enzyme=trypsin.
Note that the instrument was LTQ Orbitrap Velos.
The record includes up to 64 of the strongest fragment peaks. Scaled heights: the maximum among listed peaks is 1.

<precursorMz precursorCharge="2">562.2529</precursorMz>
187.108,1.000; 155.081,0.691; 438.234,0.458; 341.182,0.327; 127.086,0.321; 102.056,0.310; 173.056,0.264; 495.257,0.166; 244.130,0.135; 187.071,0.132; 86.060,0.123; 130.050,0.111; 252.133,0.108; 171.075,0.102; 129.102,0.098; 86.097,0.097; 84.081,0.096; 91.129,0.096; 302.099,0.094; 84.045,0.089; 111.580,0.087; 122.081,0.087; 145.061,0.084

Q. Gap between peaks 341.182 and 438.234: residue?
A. Taking the difference yields 97.052, in agreement with proline (P), residue mass 97.053.

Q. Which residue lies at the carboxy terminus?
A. It is alanine (A).

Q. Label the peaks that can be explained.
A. 187.11 -> y2 +PA | 244.13 -> y3 +G | 341.18 -> y4 +P | 438.23 -> y5 +P | 495.26 -> y6 +G | 173.06 -> b2 +DG | 302.10 -> b3 +E | 145.06 -> a2 | 127.09 -> internal-GP-CO | 155.08 -> internal-GP | 187.07 -> internal-GE | 252.13 -> internal-GPP | 84.05 -> imm(E-H2O) | 102.06 -> imm(E)

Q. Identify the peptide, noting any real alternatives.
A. DGEAGAQGPPGPA - 0.99

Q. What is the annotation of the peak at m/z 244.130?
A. That's y3 at m/z 244.130, in other words the last 3 residues (GPA), charge 1+.

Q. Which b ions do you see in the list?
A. b2 and b3.

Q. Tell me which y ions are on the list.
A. y2, y3, y4, y5 and y6.

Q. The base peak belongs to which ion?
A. The annotation at m/z 187.108 is y2, which stands for the last 2 residues (PA), charge 1+.